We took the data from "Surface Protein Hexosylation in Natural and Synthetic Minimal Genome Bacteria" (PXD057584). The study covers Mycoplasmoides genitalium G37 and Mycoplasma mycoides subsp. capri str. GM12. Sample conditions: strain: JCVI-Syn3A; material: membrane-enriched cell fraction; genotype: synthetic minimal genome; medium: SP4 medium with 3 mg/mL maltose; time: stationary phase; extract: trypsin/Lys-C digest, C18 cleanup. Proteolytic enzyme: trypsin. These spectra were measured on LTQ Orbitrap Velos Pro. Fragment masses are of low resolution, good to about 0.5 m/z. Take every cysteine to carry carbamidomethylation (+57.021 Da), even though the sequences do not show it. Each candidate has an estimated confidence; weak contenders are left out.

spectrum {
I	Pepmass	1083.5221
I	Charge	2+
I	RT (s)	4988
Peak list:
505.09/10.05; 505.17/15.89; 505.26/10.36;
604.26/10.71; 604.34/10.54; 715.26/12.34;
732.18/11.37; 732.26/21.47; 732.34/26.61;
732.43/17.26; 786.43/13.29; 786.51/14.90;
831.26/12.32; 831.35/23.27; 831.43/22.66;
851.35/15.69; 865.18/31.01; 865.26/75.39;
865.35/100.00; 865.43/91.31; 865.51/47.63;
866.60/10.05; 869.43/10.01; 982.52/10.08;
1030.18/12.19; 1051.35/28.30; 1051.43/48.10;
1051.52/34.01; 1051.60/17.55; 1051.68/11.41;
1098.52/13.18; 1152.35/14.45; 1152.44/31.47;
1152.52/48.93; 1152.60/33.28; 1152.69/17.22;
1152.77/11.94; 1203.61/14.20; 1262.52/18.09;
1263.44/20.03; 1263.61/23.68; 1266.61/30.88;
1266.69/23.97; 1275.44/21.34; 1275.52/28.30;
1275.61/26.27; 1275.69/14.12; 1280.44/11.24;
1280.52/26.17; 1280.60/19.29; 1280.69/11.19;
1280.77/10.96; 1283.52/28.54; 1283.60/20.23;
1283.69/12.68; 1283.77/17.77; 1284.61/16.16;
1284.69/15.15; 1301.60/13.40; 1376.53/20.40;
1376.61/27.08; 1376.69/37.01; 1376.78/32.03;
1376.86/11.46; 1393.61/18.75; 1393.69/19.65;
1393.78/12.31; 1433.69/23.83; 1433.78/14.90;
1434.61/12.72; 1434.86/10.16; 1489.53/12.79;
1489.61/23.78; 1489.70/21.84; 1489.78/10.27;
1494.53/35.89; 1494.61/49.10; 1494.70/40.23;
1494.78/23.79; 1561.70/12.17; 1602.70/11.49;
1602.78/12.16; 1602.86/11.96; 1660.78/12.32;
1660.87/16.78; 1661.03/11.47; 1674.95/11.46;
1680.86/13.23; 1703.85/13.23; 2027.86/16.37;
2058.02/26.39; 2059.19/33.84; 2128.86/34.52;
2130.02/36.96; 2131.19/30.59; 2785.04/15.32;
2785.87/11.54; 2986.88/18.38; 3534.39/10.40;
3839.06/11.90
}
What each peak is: y7 (865.35); y8 +W (1051.43); y9 +T (1152.52); y10 +Q (1280.52); y11 +L (1393.69); y12 +T (1494.61); y14 +SV (1680.86); b12 (1301.60); b15 +PEF (1674.95); y10-H2O (1262.52); y10-NH3 (1263.61); y11-NH3 (1376.69); b9-NH3 (869.43); b11-NH3 (1098.52); b12-H2O (1283.52)
Candidate: LGNNSSVTLQTWPEFDETK
Posterior probability: 90%
Mods: none
Molecular formula: C95H144N24O34
Bond coverage: 8 of 18
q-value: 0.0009
Protein match: Leucine--tRNA ligase (leuS, Q6MSR0)
Residues the ladder does not order: L1-S5, S6-V7, P13-F15, D16-K19